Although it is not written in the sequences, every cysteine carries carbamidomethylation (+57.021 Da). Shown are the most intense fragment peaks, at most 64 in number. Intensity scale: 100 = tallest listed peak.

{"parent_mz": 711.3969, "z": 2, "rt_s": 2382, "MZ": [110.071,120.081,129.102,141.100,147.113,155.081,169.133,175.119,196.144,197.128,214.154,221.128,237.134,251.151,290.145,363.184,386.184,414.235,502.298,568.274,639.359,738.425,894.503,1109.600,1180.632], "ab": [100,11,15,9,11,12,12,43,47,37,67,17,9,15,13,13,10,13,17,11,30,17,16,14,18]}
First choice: QIATNGVVHVIDR, probability 99%
Calculated monoisotopic mass: 1420.7787 Da
Mass error: +0.4 ppm
Matched intensity: 64%
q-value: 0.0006
Protein match: Periostin (POSTN, Q15063)
Protein positions: 216-228
Protein's organism: Homo sapiens
Precursor neutral mass: 1420.779 Da
Annotated peaks:
immonium H 110.071
y1 175.119
a2 214.154
int. VH 237.134
y2 290.145
b4 414.235
y4 502.298
b6-NH3 568.274
y5 639.359
y6 738.425
y8 894.503
y10 1109.600
y11 1180.632

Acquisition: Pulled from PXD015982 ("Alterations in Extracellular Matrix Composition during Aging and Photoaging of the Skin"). Sample source (organism): Homo sapiens. Sample details: material: skin, hip. Enzyme used for proteolysis: trypsin. The mass spectrometer was LTQ Orbitrap Velos.